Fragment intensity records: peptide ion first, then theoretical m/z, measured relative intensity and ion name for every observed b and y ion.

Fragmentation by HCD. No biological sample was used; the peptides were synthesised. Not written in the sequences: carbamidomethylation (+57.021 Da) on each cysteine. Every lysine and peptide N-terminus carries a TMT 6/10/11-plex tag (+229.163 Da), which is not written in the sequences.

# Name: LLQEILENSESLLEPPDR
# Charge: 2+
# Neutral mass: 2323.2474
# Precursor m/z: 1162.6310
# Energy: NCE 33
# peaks
1982.008 : 100 <y17>
1868.924 : 90 <y16>
1841.010 : 130 <b14>
1740.865 : 110 <y15>
1611.822 : 130 <y14>
1598.884 : 30 <b12>
1498.738 : 190 <y13>
1485.800 : 70 <b11>
1398.768 : 70 <b10>
1385.654 : 130 <y12>
1269.725 : 40 <b9>
1256.612 : 150 <y11>
1182.693 : 50 <b8>
1142.569 : 60 <y10>
1068.650 : 210 <b7>
1055.537 : 50 <y9>
939.608 : 170 <b6>
926.494 : 110 <y8>
726.378 : 50 <y6>
713.440 : 490 <b4>
613.294 : 50 <y5>
584.397 : 230 <b3>
484.251 : 999 <y4>
456.338 : 280 <b2>
387.199 : 30 <y3>
343.254 : 509 <b1>
290.146 : 20 <y2>
175.119 : 370 <y1>
END

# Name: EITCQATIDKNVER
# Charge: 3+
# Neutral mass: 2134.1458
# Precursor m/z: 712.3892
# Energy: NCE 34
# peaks
1261.630 : 40 <b9>
1203.689 : 10 <y8>
1033.519 : 20 <b7>
981.024 : 160 <b13²⁺>
932.471 : 30 <b6>
916.503 : 20 <b12²⁺>
888.977 : 80 <y13²⁺>
874.531 : 30 <y5>
866.969 : 50 <b11²⁺>
861.434 : 40 <b5>
832.435 : 80 <y12²⁺>
809.947 : 30 <b10²⁺>
781.912 : 30 <y11²⁺>
733.375 : 60 <b4>
701.896 : 20 <y10²⁺>
637.867 : 40 <y9²⁺>
602.348 : 60 <y8²⁺>
573.345 : 110 <b3>
551.825 : 40 <y7²⁺>
517.273 : 70 <y4>
495.283 : 50 <y6²⁺>
472.297 : 150 <b2>
437.769 : 999 <y5²⁺>
403.230 : 30 <y3>
359.213 : 230 <b1>
304.162 : 40 <y2>
175.119 : 440 <y1>
END

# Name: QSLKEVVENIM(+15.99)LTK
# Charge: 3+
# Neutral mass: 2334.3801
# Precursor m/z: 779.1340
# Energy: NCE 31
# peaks
1598.952 : 18 <b10>
1485.868 : 54 <b9>
1371.825 : 54 <b8>
1291.749 : 36 <y9>
1242.782 : 54 <b7>
1192.681 : 73 <y8>
1093.612 : 145 <y7>
1044.645 : 36 <b5>
989.587 : 109 <y13²⁺>
980.563 : 73 <b13²⁺>
964.570 : 127 <y6>
946.071 : 18 <y12²⁺>
930.039 : 145 <b12²⁺>
889.529 : 36 <y11²⁺>
873.497 : 291 <b11²⁺>
850.527 : 91 <y5>
799.980 : 799 <b10²⁺>
743.438 : 999 <b9²⁺>
737.443 : 363 <y4>
686.416 : 563 <b8²⁺>
621.895 : 509 <b7²⁺>
590.407 : 327 <y3>
572.361 : 490 <b6²⁺>
522.826 : 254 <b5²⁺>
477.323 : 327 <y2>
458.305 : 73 <b4²⁺>
445.261 : 36 <b2>
425.767 : 36 <y5²⁺>
376.276 : 272 <y1>
369.225 : 36 <y4²⁺>
358.229 : 109 <b1>
END

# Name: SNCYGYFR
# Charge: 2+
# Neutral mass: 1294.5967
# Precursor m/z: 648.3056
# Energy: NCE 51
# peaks
811.361 : 160 <b5>
754.339 : 130 <b4>
705.336 : 50 <y5>
591.276 : 679 <b3>
542.272 : 90 <y4>
485.251 : 30 <y3>
431.245 : 599 <b2>
322.187 : 120 <y2>
317.202 : 440 <b1>
175.119 : 999 <y1>
END

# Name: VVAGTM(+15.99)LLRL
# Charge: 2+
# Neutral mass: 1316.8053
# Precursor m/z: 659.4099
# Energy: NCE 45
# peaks
804.449 : 73 <b6>
657.413 : 385 <b5>
556.366 : 219 <b4>
514.371 : 114 <y4>
499.344 : 260 <b3>
428.307 : 489 <b2>
401.287 : 114 <y3>
329.239 : 999 <b1>
288.203 : 156 <y2>
132.102 : 10 <y1>
END

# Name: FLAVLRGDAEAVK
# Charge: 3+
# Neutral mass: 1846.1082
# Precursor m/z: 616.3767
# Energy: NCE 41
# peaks
1372.779 : 20 <b11>
1301.741 : 20 <b10>
1172.699 : 10 <b9>
1101.662 : 20 <b8>
918.509 : 180 <y7>
861.488 : 50 <y6>
773.512 : 180 <b5>
746.461 : 380 <y5>
736.427 : 220 <b12²⁺>
735.946 : 190 <y12²⁺>
686.893 : 150 <b11²⁺>
679.404 : 130 <y11²⁺>
675.424 : 170 <y4>
660.428 : 649 <b4>
651.374 : 230 <b10²⁺>
643.885 : 50 <y10²⁺>
594.351 : 40 <y9²⁺>
586.853 : 40 <b9²⁺>
561.360 : 659 <b3>
551.335 : 829 <b8²⁺>
546.381 : 559 <y3>
537.809 : 40 <y8²⁺>
493.821 : 20 <b7²⁺>
490.323 : 320 <b2>
475.344 : 420 <y2>
465.310 : 180 <b6²⁺>
377.239 : 480 <b1>
376.276 : 999 <y1>
END

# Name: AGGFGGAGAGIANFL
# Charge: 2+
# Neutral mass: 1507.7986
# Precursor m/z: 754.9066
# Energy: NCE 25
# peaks
1230.643 : 282 <b13>
1116.600 : 436 <b12>
1045.563 : 692 <b11>
932.479 : 999 <b10>
875.457 : 564 <b9>
804.420 : 205 <b8>
762.414 : 51 <y8>
747.399 : 384 <b7>
676.362 : 103 <b6>
634.356 : 51 <y6>
619.340 : 77 <b5>
562.319 : 103 <b4>
464.250 : 128 <y4>
415.250 : 26 <b3>
393.213 : 154 <y3>
301.207 : 26 <b1>
279.170 : 538 <y2>
END

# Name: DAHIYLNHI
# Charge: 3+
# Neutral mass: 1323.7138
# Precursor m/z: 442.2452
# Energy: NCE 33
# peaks
1056.568 : 40 <b7>
942.525 : 20 <b6>
829.441 : 40 <b5>
772.435 : 60 <y6>
666.377 : 150 <b4>
659.351 : 240 <y5>
597.317 : 30 <b8²⁺>
553.293 : 999 <b3>
528.787 : 170 <b7²⁺>
496.288 : 100 <y4>
490.769 : 10 <y8²⁺>
471.766 : 140 <b6²⁺>
455.251 : 10 <y7²⁺>
416.234 : 759 <b2>
415.224 : 430 <b5²⁺>
383.204 : 160 <y3>
345.197 : 290 <b1>
333.692 : 390 <b4²⁺>
277.150 : 719 <b3²⁺>
269.161 : 300 <y2>
132.102 : 50 <y1>
END